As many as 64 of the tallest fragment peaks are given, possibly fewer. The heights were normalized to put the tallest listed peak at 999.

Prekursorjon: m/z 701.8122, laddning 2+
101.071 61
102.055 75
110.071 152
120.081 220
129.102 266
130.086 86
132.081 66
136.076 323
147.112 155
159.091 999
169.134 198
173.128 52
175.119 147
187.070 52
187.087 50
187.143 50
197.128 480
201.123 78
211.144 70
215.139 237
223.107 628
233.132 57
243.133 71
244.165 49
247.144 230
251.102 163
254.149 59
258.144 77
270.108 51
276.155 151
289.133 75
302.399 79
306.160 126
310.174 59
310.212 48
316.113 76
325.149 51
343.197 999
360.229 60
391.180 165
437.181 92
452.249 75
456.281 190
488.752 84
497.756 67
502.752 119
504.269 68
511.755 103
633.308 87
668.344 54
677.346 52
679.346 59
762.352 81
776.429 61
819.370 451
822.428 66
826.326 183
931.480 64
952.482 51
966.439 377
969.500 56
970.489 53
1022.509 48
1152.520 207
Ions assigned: y1 at 147.11; y2 at 276.16; y3 at 391.18; y4 at 504.27; y5 at 633.31; y6 at 762.35; y7 at 819.37; y8 at 966.44; y9 at 1152.52; b2 at 251.10; b3 at 437.18; y1-H2O at 129.10; y1-NH3 at 130.09; y2-H2O at 258.14; a2 at 223.11; internal-GE at 187.07; internal-GEE at 316.11; immonium E at 102.06; immonium F at 120.08; immonium Y at 136.08; immonium W at 159.09
First choice: SYWFGEEIDEK
Match probability: 99%
Runners-up: none
Formula: C65H87N13O22 | Matched intensity: 49% | Backbone bonds with an ion: 9 of 10 | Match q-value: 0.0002 | Observed mass: 1401.610 Da | Stretches of unproven order: S1-Y2
Likely interfering peptide: ELYERPPHLFAIADAAYK (3+, m/z 702.03): b2 at 243.13; y2 at 310.17; y4 at 452.25; y8 at 822.43; y9 at 969.50; b8 at 1022.51

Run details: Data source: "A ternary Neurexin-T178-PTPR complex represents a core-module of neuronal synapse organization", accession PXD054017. Species listed for the study: Mus musculus and Rattus norvegicus. The sample: material: brain membrane fraction; treatment: none (input membranes); method: Q Exactive HF-X, HCD top25. Protein digestion was performed with trypsin. Fragmentation technique: HCD.